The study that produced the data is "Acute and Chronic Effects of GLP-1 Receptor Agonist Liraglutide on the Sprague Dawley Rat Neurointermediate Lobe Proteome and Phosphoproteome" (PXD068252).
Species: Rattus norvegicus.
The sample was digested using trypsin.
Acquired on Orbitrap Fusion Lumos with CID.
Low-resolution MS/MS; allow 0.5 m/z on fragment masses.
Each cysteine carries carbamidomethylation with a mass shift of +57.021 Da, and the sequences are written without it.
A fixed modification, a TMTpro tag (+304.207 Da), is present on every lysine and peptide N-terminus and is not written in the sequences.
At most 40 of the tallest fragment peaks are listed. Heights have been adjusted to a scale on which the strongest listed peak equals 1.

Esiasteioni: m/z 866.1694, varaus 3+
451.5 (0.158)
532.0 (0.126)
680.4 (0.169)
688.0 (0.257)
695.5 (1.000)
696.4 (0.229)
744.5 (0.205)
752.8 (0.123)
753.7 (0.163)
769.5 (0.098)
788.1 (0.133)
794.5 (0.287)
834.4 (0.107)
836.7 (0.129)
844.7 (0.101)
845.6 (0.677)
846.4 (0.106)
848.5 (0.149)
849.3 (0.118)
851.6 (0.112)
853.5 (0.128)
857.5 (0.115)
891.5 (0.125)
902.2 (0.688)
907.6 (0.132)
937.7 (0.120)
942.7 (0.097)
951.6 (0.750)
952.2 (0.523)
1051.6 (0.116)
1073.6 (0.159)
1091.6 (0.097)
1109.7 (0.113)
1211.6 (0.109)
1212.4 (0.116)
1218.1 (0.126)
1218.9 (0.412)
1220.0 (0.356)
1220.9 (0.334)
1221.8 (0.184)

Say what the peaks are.
695.5	y3
951.6	b12²⁺
902.2	b11²⁺
845.6	b10²⁺
794.5	y4
688.0	b7²⁺
696.4	y3+i
744.5	b8²⁺
680.4	y9²⁺
1073.6	b14²⁺
451.5	y1
788.1	b9²⁺
907.6	y5
836.7	b10-H2O²⁺
1051.6	b4
1109.7	y7
942.7	b12-H2O²⁺

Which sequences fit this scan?
KAQDEGHLSDIVPFK
Est. probability: 99%

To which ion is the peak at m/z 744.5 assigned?
You are looking at b8²⁺ at m/z 744.5, which corresponds to the first 8 residues (KAQDEGHL), charge 2+.